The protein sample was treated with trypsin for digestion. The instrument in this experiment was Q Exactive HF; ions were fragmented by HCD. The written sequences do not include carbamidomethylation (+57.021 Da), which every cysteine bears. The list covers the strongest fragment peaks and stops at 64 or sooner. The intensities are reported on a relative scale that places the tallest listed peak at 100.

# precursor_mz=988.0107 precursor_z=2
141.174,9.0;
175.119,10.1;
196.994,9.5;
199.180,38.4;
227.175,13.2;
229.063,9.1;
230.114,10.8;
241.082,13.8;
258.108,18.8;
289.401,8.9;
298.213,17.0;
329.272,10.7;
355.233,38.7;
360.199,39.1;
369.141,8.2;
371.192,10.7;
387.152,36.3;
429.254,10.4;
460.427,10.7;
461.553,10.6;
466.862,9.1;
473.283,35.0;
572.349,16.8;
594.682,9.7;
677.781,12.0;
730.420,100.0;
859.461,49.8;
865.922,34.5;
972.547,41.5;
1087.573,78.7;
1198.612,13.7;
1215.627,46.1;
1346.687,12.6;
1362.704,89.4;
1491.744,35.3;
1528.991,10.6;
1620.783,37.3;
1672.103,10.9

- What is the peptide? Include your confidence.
  IIQEEFQDLEGTVLNAR
P(correct): 0.99

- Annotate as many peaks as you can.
  175.119 = y1, 199.180 = a2, 227.175 = b2, 230.114 = internal-QE-CO, 258.108 = internal-QE, 355.233 = b3, 360.199 = y3, 369.141 = internal-QEE-H2O, 371.192 = internal-IQE, 387.152 = internal-QEE, 473.283 = y4, 572.349 = y5, 730.420 = y7, 859.461 = y8, 865.922 = y15-H2O²⁺, 972.547 = y9, 1087.573 = y10, 1198.612 = y11-NH3, 1215.627 = y11, 1362.704 = y12, 1491.744 = y13, 1620.783 = y14

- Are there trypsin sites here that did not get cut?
  It has none.